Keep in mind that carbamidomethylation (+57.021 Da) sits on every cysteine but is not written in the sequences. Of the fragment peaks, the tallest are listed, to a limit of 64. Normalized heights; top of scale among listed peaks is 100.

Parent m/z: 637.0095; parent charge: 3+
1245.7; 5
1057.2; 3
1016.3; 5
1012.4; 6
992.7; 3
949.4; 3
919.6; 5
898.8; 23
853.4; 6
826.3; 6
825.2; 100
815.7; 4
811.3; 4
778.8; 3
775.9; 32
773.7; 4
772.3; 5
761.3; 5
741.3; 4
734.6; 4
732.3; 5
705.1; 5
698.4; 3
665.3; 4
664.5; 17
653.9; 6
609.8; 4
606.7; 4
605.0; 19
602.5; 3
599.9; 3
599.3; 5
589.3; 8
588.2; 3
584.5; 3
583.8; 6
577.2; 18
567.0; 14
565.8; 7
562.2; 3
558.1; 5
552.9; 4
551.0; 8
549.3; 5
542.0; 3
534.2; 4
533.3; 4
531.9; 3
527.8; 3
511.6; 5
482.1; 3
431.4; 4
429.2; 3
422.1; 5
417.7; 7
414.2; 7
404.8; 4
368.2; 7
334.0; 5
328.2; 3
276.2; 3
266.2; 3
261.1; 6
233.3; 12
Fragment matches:
  664.5 y5
  531.9 y8++ +REI
  589.3 y9++ +D
  653.9 y10++ +E
  898.8 y14++
  261.1 b2 +LF
  732.3 b6
  567.0 b9++ +DRE
  1245.7 b10 +I
  761.3 b12++ +LY
  533.3 y4-H2O
  233.3 a2
  825.2 y13++ or b13++
Match: LFVNEEDREILYQIK
Confidence: very strong
Molecular formula: C87H137N21O27; Explained intensity: 43%; Stretches of unproven order: V3-E5, R8-E9, L11-Y12, Q13-K15

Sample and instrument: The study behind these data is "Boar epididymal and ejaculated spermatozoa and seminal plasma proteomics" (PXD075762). The sample originates from Sus scrofa domesticus. Sample conditions: strain: Pietrain; material: epididymal spermatozoa; health: mature fertile; fraction: gel band 15; extract: SDS extraction, SDS-PAGE in-gel tryptic digest. Proteins were subjected to digestion with trypsin. The instrument was LTQ Orbitrap Velos, and the fragmentation method was CID. Low-resolution MS/MS; allow 0.5 m/z on fragment masses.